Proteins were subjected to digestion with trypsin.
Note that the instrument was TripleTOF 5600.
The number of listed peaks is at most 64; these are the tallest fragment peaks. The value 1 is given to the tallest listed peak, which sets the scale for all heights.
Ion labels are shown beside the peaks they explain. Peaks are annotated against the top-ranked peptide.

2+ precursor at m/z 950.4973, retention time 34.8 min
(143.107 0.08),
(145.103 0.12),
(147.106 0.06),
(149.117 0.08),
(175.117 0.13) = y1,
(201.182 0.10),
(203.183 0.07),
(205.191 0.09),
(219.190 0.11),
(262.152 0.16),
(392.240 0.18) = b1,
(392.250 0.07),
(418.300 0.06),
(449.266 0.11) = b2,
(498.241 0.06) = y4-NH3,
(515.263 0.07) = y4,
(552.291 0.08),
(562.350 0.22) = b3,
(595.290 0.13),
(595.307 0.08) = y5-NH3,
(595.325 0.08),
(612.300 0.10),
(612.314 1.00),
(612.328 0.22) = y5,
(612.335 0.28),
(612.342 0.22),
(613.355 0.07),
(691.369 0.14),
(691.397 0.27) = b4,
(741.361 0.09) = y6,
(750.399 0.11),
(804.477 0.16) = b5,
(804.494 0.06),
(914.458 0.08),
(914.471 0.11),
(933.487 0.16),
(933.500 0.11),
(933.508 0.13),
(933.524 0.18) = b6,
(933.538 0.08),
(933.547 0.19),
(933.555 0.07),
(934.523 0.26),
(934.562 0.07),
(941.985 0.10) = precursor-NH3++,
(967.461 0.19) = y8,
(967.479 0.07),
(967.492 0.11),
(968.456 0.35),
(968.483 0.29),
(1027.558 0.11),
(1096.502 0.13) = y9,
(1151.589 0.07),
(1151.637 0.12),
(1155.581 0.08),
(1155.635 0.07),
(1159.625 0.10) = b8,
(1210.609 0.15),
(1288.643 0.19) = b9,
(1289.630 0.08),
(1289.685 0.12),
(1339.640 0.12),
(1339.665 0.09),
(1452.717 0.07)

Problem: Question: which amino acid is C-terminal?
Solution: It is arginine (R).

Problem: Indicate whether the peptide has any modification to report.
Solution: Yes (an iTRAQ 8-plex tag on the N-terminus).

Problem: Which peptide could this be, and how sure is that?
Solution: [iTRAQ8plex]-SGLELEPEEPPGWR (confidence 99%)

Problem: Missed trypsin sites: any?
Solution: No, none.

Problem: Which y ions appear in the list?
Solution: y1, y4, y5, y6, y8 and y9.

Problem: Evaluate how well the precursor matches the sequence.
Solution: theoretical_mz=950.4913; error=+6.3 ppm.

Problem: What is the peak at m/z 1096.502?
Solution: m/z 1096.502 corresponds to y9, i.e. the last 9 residues (EPEEPPGWR), charge 1+.